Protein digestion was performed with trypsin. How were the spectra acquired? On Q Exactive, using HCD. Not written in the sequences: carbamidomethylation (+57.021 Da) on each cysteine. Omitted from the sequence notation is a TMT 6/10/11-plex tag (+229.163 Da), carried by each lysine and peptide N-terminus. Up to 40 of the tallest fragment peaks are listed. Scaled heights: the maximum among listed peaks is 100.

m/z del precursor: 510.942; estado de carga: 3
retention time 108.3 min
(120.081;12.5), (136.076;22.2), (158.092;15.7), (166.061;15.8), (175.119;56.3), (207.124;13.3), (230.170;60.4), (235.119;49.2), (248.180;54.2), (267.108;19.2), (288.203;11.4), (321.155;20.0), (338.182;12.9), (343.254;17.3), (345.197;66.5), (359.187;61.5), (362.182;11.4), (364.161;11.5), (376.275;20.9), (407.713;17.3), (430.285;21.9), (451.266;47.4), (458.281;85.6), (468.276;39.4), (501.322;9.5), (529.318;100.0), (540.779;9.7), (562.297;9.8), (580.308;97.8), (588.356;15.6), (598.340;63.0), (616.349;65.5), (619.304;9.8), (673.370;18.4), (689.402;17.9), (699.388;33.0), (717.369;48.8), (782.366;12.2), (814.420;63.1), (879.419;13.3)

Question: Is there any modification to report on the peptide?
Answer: No, none to report.

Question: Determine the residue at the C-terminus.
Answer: That is arginine (R).

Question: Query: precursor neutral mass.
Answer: The calculation (m/z − 1.00728) × 3 returns 1529.804 Da.

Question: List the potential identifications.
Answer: {"DIASTPHELYR": "99%"}

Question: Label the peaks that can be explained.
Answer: 136.076: imm Y, 158.092: y1-NH3, 175.119: y1, 207.124: int. PH-CO, 230.170: tag ion, 235.119: int. PH, 267.108: int. HE, 321.155: y2-NH3, 338.182: y2, 345.197: b1, 359.187: y5 2+, 364.161: int. PHE, 407.713: y6 2+, 430.285: a2, 451.266: y3, 458.281: b2, 501.322: a3, 529.318: b3, 540.779: b8 2+, 562.297: y4-H2O, 580.308: y4, 588.356: a4, 598.340: b4-H2O, 616.349: b4, 699.388: b5-H2O, 717.369: y5, 814.420: y6

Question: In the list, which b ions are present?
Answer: b1, b2, b3, b4 and b8.

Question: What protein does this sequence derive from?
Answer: Collagen alpha-2(VI) chain (COL6A2, P12110), residues 203 to 213.

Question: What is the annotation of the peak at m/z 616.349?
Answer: At m/z 616.349: b4, corresponding to the first 4 residues (DIAS), charge 1+.